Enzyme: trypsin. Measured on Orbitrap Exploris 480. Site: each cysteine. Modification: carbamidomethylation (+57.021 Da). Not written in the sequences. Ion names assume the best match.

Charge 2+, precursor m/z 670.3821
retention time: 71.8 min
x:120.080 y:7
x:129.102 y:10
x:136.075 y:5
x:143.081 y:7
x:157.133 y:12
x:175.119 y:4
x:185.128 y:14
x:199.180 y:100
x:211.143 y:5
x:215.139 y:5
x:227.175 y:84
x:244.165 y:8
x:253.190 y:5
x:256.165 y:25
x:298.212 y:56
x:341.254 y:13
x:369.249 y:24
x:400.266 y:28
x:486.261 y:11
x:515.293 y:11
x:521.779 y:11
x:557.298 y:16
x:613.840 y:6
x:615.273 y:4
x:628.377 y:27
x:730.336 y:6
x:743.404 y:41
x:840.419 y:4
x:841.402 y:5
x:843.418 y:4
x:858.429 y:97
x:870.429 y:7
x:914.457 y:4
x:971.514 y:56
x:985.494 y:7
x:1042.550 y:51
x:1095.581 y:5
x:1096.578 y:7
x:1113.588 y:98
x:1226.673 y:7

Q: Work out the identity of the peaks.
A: y1-H2O (129.102); int. AA (143.081); int. LA-CO (157.133); int. LA (185.128); a2 (199.180); b2 (227.175); y2 (244.165); int. LAA (256.165); b3 (298.212); a4 (341.254); b4 (369.249); y3 (400.266); y8²⁺ (486.261); y4 (515.293); y9²⁺ (521.779); y10²⁺ (557.298); y11²⁺ (613.840); y5 (628.377); y6 (743.404); y7-H2O (840.419); y7-NH3 (841.402); y7 (858.429); y8 (971.514); y9 (1042.550); y10-H2O (1095.581); y10 (1113.588); y11 (1226.673)

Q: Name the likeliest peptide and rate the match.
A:
- LLAAIDDIDRPK (0.99)

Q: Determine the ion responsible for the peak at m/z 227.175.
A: Peak m/z 227.175 -> b2: the first 2 residues (LL), charge 1+.